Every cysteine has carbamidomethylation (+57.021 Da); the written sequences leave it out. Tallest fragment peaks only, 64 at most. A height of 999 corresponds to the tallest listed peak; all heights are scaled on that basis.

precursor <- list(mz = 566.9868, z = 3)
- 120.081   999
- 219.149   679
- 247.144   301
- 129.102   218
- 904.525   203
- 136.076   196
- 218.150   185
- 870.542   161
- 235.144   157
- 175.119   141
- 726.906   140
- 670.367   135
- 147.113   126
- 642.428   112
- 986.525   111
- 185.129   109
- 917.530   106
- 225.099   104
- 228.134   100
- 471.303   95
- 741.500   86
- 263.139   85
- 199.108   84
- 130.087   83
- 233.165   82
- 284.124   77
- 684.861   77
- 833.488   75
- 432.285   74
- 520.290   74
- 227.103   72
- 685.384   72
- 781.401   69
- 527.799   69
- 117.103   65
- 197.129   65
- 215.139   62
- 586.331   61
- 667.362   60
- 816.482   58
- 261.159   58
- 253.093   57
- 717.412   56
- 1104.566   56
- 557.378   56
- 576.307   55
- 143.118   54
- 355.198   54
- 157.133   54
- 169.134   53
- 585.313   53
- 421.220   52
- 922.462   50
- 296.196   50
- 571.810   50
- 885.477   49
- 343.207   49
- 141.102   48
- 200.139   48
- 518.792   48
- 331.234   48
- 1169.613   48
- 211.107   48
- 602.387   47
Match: VFLAVDHTVDAVTLAK
Est. probability: 0.99
Mods: none; Elemental formula: C78H127N19O23; Calculated mass: 1697.9352 Da; Intensity explained: 60%; Bonds covered: 12 of 15; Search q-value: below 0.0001; From protein: Aconitate hydratase A (MXAN_1282, Q1DCT4); Protein's organism: Myxococcus xanthus; Residues the ladder does not order: V1-F2, A4-V5, A11-V12
Fragment annotation:
imm. F	120.081
y1-H2O	129.102
y1-NH3	130.087
y1	147.113
internal LA-CO	157.133
internal LA	185.129
internal TL-H2O	197.129
y2-H2O	200.139
internal TL	215.139
y2	218.150
a2	219.149
internal DH-CO	225.099
internal FL-CO	233.165
b2	247.144
internal DH	253.093
internal FL	261.159
y3	331.234
y4	432.285
y10-H2O++	518.792
y10++	527.799
y11-H2O++	576.307
y11++	585.313
y6	602.387
y13++	670.367
b13++	684.861
y7	717.412
y14++	726.906
y8	816.482
y9	917.530
y11	1169.613

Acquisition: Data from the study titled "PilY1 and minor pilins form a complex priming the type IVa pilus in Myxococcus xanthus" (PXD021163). This sample is of Myxococcus xanthus DK 1622 origin. The digestion used trypsin. The peptides were measured on Q Exactive.